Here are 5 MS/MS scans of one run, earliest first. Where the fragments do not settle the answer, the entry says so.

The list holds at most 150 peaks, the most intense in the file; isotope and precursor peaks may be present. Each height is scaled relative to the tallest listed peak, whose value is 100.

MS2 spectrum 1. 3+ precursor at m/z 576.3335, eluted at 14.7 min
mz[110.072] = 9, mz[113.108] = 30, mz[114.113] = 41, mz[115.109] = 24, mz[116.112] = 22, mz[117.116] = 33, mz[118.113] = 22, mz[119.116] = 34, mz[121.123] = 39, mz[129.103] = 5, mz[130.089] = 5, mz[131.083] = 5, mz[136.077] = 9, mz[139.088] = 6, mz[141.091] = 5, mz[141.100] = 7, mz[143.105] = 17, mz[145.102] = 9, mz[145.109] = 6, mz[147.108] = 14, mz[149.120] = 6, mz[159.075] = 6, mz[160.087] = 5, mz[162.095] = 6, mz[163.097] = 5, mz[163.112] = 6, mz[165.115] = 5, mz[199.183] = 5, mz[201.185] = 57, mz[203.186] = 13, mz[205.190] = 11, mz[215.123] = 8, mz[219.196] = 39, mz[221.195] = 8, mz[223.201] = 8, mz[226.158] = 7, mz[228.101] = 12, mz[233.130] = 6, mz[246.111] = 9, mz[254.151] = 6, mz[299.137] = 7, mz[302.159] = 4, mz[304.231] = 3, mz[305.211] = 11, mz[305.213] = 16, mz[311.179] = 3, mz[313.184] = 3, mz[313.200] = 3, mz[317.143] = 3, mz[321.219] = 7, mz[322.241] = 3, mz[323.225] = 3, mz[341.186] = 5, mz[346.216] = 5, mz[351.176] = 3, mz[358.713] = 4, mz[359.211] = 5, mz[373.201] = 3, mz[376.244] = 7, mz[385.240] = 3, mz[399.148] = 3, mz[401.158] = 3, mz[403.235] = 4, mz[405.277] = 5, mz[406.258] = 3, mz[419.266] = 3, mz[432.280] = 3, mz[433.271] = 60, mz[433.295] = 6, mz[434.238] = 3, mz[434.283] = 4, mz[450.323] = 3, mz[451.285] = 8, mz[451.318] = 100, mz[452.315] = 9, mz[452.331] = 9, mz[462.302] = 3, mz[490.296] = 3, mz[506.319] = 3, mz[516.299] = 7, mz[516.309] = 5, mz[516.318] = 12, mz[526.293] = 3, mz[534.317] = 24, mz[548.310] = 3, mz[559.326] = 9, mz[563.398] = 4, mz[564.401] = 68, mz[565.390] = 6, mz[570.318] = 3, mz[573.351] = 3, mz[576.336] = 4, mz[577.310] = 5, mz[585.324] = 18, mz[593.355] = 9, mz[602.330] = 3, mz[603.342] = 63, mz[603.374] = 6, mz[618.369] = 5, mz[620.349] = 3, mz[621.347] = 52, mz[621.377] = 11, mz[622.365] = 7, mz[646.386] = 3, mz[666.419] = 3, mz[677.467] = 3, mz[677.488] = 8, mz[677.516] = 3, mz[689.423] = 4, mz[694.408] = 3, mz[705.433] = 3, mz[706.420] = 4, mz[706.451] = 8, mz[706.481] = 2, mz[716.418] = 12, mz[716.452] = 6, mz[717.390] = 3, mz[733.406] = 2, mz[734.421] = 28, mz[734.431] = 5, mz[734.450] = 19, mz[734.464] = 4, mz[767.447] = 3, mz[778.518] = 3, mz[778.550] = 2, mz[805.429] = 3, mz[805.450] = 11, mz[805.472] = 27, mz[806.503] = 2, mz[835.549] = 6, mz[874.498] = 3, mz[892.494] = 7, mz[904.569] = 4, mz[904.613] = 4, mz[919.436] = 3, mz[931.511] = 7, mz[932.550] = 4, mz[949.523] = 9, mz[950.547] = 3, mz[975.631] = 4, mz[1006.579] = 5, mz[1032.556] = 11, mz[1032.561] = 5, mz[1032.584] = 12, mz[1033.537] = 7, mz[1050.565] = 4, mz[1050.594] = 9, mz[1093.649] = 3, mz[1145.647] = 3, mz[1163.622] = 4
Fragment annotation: no assignments
Putative peptide: no confident match

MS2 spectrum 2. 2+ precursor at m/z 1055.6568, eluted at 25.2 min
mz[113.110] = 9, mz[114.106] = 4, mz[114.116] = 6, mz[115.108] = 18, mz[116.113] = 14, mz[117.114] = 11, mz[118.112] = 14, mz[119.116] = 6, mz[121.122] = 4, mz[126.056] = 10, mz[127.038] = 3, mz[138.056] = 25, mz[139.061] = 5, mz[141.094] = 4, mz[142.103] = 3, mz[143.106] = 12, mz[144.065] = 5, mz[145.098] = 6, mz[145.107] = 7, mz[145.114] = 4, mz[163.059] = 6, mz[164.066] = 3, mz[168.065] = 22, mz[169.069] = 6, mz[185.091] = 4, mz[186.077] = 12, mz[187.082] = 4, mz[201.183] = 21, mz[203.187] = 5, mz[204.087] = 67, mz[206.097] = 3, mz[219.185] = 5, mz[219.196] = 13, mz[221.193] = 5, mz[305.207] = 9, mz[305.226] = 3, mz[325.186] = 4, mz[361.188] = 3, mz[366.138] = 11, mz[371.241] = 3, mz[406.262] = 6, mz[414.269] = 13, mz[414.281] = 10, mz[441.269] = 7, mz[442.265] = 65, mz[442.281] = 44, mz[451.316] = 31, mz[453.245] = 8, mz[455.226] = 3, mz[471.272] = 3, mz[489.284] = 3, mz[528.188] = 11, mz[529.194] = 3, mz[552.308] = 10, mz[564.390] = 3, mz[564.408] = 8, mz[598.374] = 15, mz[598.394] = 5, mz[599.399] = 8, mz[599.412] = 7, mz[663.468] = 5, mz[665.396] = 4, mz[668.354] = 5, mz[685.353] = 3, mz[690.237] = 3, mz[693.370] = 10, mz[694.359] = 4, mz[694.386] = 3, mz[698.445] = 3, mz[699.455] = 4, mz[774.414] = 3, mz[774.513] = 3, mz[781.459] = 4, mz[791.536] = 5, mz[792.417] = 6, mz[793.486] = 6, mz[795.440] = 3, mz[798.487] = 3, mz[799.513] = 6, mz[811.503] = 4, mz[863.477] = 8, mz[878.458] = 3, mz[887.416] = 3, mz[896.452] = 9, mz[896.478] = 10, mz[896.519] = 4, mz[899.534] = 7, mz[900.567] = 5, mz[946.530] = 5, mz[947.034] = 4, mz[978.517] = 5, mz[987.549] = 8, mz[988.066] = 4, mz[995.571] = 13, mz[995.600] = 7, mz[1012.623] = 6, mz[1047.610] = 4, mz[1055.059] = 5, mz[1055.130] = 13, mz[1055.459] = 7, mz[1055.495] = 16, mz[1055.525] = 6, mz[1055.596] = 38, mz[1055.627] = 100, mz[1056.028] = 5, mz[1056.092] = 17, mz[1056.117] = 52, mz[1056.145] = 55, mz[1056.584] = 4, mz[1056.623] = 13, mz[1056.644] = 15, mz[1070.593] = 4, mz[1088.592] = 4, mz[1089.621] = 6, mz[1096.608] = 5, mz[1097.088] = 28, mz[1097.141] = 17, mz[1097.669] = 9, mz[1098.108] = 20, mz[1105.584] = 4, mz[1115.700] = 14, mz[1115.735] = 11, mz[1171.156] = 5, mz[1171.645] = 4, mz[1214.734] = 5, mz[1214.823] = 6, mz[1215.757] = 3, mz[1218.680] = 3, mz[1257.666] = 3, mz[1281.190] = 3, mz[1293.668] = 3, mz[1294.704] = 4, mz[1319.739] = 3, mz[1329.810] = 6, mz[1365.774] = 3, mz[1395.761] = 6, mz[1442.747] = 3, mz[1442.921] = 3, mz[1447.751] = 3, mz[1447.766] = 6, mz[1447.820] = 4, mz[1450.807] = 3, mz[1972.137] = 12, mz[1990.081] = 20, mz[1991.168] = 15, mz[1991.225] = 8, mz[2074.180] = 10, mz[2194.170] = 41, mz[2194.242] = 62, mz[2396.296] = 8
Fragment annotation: no assignments
Putative peptide: unknown

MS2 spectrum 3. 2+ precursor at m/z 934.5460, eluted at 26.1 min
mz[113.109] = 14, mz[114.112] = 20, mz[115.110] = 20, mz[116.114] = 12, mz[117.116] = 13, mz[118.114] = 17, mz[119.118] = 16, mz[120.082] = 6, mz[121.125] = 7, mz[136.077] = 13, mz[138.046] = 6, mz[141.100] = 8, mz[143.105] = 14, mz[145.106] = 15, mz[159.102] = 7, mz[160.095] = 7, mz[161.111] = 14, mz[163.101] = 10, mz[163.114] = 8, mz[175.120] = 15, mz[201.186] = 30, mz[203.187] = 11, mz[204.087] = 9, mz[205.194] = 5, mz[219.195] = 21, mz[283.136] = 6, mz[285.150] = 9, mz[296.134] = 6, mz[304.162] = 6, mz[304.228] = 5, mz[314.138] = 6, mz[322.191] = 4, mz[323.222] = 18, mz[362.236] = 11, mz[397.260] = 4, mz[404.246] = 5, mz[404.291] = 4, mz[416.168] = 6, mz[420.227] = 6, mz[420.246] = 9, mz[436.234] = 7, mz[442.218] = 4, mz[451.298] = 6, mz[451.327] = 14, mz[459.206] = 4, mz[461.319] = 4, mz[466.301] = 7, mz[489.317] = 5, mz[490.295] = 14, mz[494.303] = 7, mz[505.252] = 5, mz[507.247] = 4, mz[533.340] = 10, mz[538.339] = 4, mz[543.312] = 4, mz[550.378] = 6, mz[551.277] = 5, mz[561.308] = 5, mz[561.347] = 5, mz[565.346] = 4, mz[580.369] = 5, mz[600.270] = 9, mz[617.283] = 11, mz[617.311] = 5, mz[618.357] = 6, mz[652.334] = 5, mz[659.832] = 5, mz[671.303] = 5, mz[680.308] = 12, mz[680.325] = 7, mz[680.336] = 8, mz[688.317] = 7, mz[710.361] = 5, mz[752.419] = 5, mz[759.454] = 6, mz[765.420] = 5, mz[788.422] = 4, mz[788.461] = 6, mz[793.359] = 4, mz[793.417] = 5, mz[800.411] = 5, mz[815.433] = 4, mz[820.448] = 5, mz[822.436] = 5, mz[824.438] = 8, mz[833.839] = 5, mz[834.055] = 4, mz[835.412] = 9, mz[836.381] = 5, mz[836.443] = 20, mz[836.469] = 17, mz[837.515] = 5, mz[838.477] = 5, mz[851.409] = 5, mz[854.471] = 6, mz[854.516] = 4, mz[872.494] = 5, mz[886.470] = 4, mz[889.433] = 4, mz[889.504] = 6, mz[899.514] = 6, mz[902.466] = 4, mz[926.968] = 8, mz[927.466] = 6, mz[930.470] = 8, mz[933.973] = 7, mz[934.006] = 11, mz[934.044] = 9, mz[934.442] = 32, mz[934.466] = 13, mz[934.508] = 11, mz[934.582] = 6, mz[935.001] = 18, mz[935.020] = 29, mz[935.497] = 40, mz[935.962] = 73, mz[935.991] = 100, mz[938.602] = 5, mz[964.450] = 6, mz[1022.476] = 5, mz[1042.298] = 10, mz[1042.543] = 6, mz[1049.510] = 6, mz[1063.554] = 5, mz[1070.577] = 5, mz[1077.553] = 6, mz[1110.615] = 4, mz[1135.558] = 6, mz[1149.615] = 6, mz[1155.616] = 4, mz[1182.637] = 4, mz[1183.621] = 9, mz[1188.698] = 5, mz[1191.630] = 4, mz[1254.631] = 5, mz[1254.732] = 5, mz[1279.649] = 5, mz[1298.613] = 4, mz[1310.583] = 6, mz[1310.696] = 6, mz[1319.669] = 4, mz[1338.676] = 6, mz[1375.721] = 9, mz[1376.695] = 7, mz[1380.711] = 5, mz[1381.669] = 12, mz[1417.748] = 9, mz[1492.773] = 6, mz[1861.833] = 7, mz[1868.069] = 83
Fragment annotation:
m/z 451.327: y1
m/z 550.378: y2
m/z 938.602: y5
m/z 538.339: y6²⁺
m/z 420.246: b1
m/z 551.277: b2
m/z 680.325: b3
m/z 793.417: b4
m/z 930.470: b5
m/z 1077.553: b6
m/z 659.832: b8²⁺
m/z 1417.748: b9
m/z 652.334: a3
m/z 765.420: a4
m/z 1868.069: parent
m/z 113.109: reporter ion
m/z 114.112: reporter ion
m/z 115.110: reporter ion
m/z 116.114: reporter ion
m/z 117.116: reporter ion
m/z 118.114: reporter ion
m/z 119.118: reporter ion
Putative peptide: [+304.2054]-DMEIHFLQVK[+304.2054]
Match probability: 0.85
Competing matches: other, probability 0.15

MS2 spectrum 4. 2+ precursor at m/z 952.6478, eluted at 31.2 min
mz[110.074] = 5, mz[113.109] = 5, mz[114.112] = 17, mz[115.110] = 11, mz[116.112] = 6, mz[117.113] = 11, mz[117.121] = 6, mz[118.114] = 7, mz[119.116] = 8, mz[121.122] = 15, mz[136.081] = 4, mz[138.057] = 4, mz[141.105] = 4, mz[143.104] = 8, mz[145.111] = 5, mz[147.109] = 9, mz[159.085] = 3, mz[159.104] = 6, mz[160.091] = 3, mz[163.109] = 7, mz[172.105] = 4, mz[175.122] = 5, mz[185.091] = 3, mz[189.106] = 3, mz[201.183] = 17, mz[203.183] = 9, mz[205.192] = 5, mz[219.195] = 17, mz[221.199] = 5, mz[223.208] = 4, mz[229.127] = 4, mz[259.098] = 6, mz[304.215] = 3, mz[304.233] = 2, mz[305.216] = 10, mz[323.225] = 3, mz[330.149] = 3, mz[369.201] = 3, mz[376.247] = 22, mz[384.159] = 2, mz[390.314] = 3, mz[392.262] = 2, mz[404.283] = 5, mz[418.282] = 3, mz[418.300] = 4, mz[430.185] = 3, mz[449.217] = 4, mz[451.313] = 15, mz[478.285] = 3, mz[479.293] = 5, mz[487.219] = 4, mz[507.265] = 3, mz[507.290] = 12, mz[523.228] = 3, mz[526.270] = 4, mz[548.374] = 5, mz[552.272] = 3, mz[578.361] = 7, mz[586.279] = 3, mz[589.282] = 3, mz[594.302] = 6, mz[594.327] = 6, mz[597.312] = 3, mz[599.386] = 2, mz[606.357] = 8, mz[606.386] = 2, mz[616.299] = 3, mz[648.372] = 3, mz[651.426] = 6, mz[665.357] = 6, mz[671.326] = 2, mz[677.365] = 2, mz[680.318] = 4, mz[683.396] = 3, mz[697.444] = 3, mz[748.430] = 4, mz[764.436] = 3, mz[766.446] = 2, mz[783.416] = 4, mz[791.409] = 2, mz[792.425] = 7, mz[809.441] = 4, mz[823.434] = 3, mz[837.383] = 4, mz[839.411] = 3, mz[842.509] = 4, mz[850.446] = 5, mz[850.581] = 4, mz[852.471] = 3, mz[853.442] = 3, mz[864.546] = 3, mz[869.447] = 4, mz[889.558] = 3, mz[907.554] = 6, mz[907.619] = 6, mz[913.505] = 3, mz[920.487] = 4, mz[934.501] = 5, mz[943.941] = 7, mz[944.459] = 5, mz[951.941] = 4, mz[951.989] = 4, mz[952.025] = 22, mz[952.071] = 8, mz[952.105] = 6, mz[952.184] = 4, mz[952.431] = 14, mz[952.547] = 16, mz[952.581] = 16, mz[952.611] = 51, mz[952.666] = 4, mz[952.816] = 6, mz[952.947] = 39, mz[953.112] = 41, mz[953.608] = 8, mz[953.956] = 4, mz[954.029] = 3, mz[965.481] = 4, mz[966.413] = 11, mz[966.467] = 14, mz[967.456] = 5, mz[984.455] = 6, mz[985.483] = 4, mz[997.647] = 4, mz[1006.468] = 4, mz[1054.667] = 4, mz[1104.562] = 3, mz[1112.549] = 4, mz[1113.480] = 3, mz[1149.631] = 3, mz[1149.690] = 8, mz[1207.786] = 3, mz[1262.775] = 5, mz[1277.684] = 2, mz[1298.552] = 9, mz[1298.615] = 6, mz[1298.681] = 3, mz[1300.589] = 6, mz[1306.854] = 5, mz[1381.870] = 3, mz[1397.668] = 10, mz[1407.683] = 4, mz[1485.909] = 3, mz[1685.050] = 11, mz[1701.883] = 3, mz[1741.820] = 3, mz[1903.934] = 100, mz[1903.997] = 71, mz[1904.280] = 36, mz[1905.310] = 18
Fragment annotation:
m/z 451.313: y1
m/z 697.444: y3
m/z 1054.667: y6
m/z 418.300: b1
m/z 850.581: b2
m/z 997.647: b3
m/z 1207.786: b5
m/z 1306.854: b6
m/z 952.611: parent²⁺
m/z 113.109: reporter ion
m/z 114.112: reporter ion
m/z 115.110: reporter ion
m/z 116.112: reporter ion
m/z 117.113: reporter ion
m/z 117.121: reporter ion
m/z 118.114: reporter ion
m/z 119.116: reporter ion
m/z 121.122: reporter ion
Putative peptide: [+304.2054]-IK[+304.2054]FPLVFK[+304.2054]
Match probability: 0.55
Competing matches: other, probability 0.45

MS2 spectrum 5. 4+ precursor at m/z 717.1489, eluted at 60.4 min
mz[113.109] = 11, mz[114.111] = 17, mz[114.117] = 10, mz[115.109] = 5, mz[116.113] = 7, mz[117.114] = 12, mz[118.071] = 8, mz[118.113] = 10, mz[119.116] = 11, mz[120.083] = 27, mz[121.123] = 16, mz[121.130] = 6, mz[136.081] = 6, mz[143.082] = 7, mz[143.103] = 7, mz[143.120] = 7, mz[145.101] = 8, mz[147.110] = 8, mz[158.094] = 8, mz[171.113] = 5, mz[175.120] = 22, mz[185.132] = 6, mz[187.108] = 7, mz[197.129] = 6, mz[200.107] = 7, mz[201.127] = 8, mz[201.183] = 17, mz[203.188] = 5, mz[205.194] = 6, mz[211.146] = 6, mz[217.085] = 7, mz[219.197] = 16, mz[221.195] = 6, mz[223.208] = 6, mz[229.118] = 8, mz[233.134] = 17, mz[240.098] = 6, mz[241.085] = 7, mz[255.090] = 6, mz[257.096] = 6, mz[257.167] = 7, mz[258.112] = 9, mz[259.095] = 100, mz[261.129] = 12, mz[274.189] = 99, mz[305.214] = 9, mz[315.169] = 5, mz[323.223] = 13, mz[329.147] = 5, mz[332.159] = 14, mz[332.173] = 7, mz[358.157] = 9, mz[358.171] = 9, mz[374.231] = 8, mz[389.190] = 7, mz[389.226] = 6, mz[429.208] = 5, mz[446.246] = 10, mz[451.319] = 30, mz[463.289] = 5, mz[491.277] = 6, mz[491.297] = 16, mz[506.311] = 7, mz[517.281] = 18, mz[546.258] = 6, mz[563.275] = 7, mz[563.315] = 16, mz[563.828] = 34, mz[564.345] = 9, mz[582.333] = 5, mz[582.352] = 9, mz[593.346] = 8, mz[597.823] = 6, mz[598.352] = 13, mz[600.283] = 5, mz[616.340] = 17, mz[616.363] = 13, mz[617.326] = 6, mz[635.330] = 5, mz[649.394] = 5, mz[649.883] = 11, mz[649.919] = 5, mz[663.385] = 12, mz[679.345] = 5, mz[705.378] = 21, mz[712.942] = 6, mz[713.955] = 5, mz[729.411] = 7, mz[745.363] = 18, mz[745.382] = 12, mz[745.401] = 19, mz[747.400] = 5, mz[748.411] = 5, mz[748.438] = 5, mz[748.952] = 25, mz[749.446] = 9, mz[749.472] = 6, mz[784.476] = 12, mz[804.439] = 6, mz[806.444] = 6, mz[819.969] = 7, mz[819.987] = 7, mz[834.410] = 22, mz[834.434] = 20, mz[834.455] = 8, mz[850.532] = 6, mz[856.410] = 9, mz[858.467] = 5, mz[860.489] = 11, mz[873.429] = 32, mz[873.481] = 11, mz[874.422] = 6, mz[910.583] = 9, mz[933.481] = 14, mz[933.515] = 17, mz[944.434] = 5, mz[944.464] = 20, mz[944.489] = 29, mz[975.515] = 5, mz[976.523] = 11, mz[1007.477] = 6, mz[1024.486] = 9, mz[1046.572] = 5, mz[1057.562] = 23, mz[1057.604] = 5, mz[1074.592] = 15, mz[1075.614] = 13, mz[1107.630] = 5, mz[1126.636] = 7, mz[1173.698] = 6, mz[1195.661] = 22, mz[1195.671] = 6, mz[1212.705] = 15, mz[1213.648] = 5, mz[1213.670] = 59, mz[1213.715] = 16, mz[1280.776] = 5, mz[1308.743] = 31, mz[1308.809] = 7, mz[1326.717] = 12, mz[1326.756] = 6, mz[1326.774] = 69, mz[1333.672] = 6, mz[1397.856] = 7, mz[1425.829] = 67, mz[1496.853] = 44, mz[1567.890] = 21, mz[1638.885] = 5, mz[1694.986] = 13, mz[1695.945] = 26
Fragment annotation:
m/z 175.120: y1
m/z 933.515: y8
m/z 1496.853: y10
m/z 1567.890: y11
m/z 819.969: y12²⁺
m/z 1695.945: y13
m/z 1195.661: b17²⁺
m/z 158.094: y1-NH3
m/z 305.214: intact tag
m/z 113.109: reporter ion
m/z 114.111: reporter ion
m/z 114.117: reporter ion
m/z 115.109: reporter ion
m/z 116.113: reporter ion
m/z 117.114: reporter ion
m/z 118.113: reporter ion
m/z 119.116: reporter ion
Putative peptide: [+304.2054]-FYLGDVGNGAAMK[+304.2054]LVNMIMGR
Match probability: 0.50
Competing matches: other, probability 0.50

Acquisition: Source organism: Arachis hypogaea. Recorded for this sample: run type: fraction series; material: shell; extract: high-pH reversed-phase peptide fraction; itraq channels: mixed treatment conditions. enzyme=trypsin. Acquisition instrument: TripleTOF 5600.